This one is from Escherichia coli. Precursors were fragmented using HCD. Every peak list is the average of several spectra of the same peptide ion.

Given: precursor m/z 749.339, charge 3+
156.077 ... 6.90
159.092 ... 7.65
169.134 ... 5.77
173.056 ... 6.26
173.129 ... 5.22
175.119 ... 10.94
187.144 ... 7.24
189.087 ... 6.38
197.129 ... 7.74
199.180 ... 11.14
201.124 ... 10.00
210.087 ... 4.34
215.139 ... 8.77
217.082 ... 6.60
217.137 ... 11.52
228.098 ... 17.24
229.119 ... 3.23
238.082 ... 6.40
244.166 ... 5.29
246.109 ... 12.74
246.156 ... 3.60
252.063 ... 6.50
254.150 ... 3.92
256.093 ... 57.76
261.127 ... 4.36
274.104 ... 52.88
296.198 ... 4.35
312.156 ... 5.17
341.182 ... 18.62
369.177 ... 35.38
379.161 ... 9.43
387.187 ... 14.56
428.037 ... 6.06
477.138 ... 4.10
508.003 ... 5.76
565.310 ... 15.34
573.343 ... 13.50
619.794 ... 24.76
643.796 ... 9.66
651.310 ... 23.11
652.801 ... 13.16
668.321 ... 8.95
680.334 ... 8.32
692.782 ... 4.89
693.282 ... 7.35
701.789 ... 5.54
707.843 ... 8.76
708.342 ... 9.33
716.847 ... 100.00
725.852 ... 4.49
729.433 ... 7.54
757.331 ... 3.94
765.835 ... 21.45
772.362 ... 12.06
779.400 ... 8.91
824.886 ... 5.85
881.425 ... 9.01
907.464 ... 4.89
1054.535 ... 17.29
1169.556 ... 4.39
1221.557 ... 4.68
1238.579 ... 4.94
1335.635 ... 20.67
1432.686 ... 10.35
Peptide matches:
1. DGTLISEPPS[+79.9663]DFQVDRFDK | 99%
Molecular formula: C95H145N24O37P | Matched intensity: 64% | From protein: Histidine biosynthesis bifunctional protein HisB (hisB, P06987) | Species: Escherichia coli
Ions assigned:
b2: 173.06
int IS-CO: 173.13
int TL-CO: 187.14
int SE-CO: 189.09
int TL-H2O: 197.13
int IS: 201.12
int TL: 215.14
int SE: 217.08
a3: 246.11
b3-H2O: 256.09
b3: 274.10
b4-H2O: 369.18
b4: 387.19
int PPS[+79.9663]D: 477.14
y4: 565.31
y10-H3PO4++: 619.79
y11-H3PO4++: 668.32
y5: 680.33
y12-H3PO4++: 716.85
y12++: 765.84
y6: 779.40
y14-H3PO4++: 824.89
y15-H3PO4++: 881.43
y7: 907.46
y8: 1054.54
y9: 1169.56
y10-H3PO4: 1238.58
y11-H3PO4: 1335.64
y12-H3PO4: 1432.69